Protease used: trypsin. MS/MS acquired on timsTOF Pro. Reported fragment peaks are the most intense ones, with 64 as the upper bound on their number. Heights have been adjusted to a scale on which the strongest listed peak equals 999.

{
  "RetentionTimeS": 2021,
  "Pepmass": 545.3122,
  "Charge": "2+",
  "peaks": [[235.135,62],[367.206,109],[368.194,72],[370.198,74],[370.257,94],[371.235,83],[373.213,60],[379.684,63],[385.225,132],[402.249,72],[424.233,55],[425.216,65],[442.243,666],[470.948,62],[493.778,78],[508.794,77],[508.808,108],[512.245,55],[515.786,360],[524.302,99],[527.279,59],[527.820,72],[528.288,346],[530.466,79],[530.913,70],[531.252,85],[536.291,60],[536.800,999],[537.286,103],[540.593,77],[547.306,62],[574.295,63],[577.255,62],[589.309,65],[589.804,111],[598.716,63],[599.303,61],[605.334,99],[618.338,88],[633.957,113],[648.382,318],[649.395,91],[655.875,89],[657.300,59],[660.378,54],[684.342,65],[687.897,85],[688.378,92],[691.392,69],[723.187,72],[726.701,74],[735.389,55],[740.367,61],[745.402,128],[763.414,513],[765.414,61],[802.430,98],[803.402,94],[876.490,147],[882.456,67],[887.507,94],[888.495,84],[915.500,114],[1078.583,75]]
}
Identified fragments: {"y4": 402.249, "y6 +FV": 648.382, "y7 +D": 763.414, "y8 +I": 876.490, "b3 +(+57.02)-RID": 442.243, "b4 +F": 589.309, "b5 +V": 688.378, "b6 +G": 745.402, "b7 +G": 802.430, "b8 +I": 915.500, "y4-NH3": 385.225, "b3-H2O": 424.233, "b3-NH3": 425.216, "a8": 887.507, "precursor-NH3²⁺": 536.800}
Match: (+57.02)-RIDFVGGIR
Certainty: 0.80
Other candidates: none